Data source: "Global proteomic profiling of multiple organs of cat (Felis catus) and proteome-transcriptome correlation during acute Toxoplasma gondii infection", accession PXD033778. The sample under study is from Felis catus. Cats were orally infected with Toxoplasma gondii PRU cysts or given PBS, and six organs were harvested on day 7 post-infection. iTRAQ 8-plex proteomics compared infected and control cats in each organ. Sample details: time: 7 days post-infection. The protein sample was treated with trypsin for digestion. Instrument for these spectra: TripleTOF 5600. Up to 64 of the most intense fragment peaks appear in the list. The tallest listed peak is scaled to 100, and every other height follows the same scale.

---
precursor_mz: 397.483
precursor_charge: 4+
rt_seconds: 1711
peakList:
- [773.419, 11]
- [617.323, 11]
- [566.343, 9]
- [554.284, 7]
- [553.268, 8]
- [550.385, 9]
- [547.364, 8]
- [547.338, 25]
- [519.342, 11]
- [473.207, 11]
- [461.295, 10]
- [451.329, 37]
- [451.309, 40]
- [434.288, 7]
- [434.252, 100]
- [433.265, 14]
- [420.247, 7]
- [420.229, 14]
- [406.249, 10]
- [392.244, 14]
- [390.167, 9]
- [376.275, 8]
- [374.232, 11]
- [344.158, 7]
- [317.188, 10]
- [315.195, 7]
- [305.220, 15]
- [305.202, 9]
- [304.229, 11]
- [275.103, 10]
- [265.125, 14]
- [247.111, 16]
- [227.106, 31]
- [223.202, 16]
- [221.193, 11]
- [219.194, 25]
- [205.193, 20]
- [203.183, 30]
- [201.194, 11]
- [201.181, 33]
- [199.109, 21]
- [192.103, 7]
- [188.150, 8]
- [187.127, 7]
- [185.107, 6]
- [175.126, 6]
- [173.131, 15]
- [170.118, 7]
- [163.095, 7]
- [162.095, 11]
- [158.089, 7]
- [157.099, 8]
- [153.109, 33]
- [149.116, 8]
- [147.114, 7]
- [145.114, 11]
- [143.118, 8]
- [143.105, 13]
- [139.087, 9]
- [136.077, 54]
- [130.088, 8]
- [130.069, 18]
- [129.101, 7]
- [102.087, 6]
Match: [+304.2054]-ELPEYTVK[+304.2054]
Match probability: 95%
PTMs: an iTRAQ 8-plex tag on the N-terminus and an iTRAQ 8-plex tag on K8; Chemical formula: C59[13C]14H119N15[15N]2O21; Calculated mass: 1585.9177 Da; Bonds covered: 4 of 7; Protein match: Vitamin D-binding protein (GC, A0ABI7XRM3); Location: 277-284; Taxon: Felis catus; Precursor neutral mass: 1585.903 Da; Residues the ladder does not order: P3-E4, Y5-T6, V7-K8
Identified fragments: 136.077 is immonium Y; 390.167 is internal-PEY; 434.252 is b1; 434.288 is y1-NH3; 519.342 is a2; 547.338 is b2; 550.385 is y2; 773.419 is b4